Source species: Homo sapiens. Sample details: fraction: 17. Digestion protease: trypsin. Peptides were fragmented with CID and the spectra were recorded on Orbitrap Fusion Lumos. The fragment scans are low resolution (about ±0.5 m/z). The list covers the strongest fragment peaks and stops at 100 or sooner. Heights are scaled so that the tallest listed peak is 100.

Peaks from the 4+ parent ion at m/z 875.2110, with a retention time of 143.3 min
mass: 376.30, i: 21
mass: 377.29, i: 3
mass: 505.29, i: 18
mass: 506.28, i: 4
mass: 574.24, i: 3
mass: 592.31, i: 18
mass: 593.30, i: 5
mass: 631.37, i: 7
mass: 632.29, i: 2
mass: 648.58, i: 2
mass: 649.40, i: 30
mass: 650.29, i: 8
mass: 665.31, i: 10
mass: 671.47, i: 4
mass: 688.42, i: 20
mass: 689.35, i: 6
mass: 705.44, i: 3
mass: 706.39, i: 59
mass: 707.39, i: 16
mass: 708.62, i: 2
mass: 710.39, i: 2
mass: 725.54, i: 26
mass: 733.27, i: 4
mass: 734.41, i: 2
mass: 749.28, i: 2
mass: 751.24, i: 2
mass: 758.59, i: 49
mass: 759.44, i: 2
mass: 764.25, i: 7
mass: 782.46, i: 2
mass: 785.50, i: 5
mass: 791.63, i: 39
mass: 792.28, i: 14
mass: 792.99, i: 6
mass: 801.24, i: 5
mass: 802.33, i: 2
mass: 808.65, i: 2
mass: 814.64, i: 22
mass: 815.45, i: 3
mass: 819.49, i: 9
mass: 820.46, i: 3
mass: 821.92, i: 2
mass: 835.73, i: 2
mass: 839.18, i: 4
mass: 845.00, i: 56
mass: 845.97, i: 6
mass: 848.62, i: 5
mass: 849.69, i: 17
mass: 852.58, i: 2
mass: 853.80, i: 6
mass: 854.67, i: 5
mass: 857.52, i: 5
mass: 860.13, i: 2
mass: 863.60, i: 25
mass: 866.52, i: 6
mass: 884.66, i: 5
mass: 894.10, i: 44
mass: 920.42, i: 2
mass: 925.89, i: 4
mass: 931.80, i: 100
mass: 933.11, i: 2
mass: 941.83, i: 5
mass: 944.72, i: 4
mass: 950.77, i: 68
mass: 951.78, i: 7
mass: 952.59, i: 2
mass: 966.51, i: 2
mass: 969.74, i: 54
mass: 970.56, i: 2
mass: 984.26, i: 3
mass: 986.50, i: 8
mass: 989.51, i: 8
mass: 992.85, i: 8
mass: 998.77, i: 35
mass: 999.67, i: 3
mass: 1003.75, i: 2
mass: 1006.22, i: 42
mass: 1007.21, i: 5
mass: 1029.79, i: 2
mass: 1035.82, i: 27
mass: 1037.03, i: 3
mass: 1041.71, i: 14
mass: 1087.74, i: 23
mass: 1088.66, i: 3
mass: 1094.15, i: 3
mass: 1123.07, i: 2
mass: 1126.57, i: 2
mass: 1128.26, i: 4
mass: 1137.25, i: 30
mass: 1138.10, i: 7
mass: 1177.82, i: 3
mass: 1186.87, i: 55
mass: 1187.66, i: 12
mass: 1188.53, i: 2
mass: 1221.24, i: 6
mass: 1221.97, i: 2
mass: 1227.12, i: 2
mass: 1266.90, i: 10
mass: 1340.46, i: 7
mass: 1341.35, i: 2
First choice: [+229.1629]-LLPETVTIDSERNPSEYVVC[+57.0215]FLGGSEK[+229.1629] - very high
Chemical formula: C149[13C]8H251N35[15N]2O50S
Precursor mass error: -0.5 ppm
Share of listed intensity explained: 34%
From protein: Protein Njmu-R1 (C17orf75, Q9HAS0)
Neutral mass: 3496.815 Da
Order not shown by the fragments: L1-R12, S15-E16
Fragment ions: 376.30 [y1], 505.29 [y2], 592.31 [y3], 649.40 [y4], 706.39 [y5], 819.49 [y6], 966.51 [y7], 1126.57 [y8], 852.58 [y13^2+], 792.28 [b12^2+], 849.69 [b13^2+], 1006.22 [b16^2+], 1087.74 [b17^2+], 1137.25 [b18^2+], 1186.87 [b19^2+], 1266.90 [b20^2+], 631.37 [y4-H2O], 688.42 [y5-H2O], 377.29 [y1 isotope], 506.28 [y2 isotope], 593.30 [y3 isotope], 632.29 [y4-H2O isotope], 650.29 [y4 isotope], 707.39 [y5 isotope], 820.46 [y6 isotope]